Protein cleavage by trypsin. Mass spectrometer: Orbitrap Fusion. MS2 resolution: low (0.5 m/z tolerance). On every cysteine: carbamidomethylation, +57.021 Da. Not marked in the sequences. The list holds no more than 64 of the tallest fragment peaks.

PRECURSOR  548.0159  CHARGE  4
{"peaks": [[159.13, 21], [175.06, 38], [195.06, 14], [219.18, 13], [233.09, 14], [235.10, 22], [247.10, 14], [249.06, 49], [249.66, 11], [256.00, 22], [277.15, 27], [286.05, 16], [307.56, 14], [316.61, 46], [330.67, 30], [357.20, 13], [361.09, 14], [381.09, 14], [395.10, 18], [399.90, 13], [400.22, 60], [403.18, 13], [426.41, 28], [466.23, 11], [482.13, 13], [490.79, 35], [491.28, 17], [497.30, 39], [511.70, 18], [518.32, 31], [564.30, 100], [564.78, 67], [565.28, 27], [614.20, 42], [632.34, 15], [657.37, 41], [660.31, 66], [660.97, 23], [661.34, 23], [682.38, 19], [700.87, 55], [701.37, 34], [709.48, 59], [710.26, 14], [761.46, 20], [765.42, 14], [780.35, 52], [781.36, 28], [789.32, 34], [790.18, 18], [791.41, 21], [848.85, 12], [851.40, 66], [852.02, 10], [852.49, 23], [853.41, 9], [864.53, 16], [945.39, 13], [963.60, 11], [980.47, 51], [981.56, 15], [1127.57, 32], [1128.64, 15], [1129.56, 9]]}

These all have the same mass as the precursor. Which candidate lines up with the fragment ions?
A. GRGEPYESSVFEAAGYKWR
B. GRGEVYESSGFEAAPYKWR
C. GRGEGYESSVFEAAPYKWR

A - GRGEPYESSVFEAAGYKWR. Count of matched b and y ions: 24 for A, 7 for B and 4 for C.

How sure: 99%
Identified fragments: 564.30 -> y9²⁺; 660.31 -> b6; 851.40 -> y7; 400.22 -> b4; 709.48 -> y5; 700.87 -> y12²⁺; 780.35 -> y6; 980.47 -> y8; 249.06 -> b5²⁺; 614.20 -> y10²⁺; 657.37 -> y11²⁺; 497.30 -> b5; 175.06 -> y1; 490.79 -> y8²⁺; 789.32 -> b7; 1127.57 -> y9; 330.67 -> b6²⁺; 781.36 -> y6 isotope; 426.41 -> y7²⁺; 660.97 -> b12-H2O²⁺; 159.13 -> immonium W; 395.10 -> b7²⁺; 790.18 -> b7 isotope; 1128.64 -> y9 isotope; 981.56 -> y8 isotope; 632.34 -> a6; 361.09 -> y2; 765.42 -> y13²⁺; 482.13 -> b9²⁺; 945.39 -> b9-H2O